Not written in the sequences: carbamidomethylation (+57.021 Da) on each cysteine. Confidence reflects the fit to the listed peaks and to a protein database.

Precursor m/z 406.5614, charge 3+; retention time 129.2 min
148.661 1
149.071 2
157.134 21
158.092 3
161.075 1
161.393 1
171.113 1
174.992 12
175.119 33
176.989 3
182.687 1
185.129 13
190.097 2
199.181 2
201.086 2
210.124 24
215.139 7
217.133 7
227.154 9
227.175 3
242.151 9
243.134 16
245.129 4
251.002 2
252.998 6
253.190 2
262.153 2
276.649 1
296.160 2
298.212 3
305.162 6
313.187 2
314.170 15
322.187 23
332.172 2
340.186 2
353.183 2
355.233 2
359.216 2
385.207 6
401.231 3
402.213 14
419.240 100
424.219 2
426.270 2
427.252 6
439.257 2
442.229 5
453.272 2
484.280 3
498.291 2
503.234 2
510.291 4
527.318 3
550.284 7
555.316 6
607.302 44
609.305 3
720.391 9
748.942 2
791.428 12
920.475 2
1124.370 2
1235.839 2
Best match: ALLEALGMPFR - near certain
PTMs: none | Formula: C56H92N14O14S | Monoisotopic mass: 1216.6638 Da | Mass error: -1.2 ppm | Cleavages seen: 9 of 10 | Protein match: Large ribosomal subunit protein uL5 (rplE, Q6MJ25) | Residues: 168-178 | Observed mass: 1216.662 Da
Fragment ions:
175.119 → y1
322.187 → y2
419.240 → y3
210.124 → y3 2+
550.284 → y4
607.302 → y5
720.391 → y6
791.428 → y7
920.475 → y8
185.129 → b2
298.212 → b3
427.252 → b4
498.291 → b5
158.092 → y1-NH3
305.162 → y2-NH3
401.231 → y3-H2O
402.213 → y3-NH3
157.134 → a2
171.113 → int LG
199.181 → int LL-CO
201.086 → int EA
215.139 → int LE-CO
217.133 → int PF-CO
227.175 → int LL
242.151 → int ALG
243.134 → int LE
245.129 → int PF
296.160 → int LEA-H2O
314.170 → int LEA

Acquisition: Experimental condition: organism: Bdellovibrio bacteriovorus; material: cells; extract: whole cell extract; method: Q Exactive, HCD, 120 min gradient. The peptides result from digestion with trypsin. The fragments were produced by HCD.